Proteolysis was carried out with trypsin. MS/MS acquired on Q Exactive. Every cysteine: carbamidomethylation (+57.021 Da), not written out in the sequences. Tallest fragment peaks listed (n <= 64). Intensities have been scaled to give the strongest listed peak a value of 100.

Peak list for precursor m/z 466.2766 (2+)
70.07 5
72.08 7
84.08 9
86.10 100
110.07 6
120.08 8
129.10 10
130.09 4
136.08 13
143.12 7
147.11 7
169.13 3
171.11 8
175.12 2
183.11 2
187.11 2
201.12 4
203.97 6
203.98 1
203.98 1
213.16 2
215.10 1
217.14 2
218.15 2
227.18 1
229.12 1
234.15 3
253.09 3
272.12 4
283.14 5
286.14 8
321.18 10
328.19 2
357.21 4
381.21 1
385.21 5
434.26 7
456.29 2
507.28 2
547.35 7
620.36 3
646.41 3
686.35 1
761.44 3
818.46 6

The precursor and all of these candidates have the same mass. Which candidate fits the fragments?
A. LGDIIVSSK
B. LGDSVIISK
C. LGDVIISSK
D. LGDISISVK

Best fit: C

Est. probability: 0.99
Assigned peaks: 72.08 [immonium V] | 84.08 [immonium K-NH3] | 86.10 [immonium L/I] | 129.10 [y1-H2O] | 130.09 [y1-NH3] | 143.12 [a2] | 147.11 [y1] | 171.11 [b2] | 183.11 [IS-H2O internal] | 187.11 [DV-CO internal] | 201.12 [IS internal] | 213.16 [VI internal] | 215.10 [DV internal] | 227.18 [II internal] | 234.15 [y2] | 272.12 [GDV internal] | 286.14 [b3] | 321.18 [y3] | 328.19 [DVI internal] | 357.21 [a4] | 385.21 [b4] | 434.26 [y4] | 547.35 [y5] | 646.41 [y6] | 761.44 [y7] | 818.46 [y8]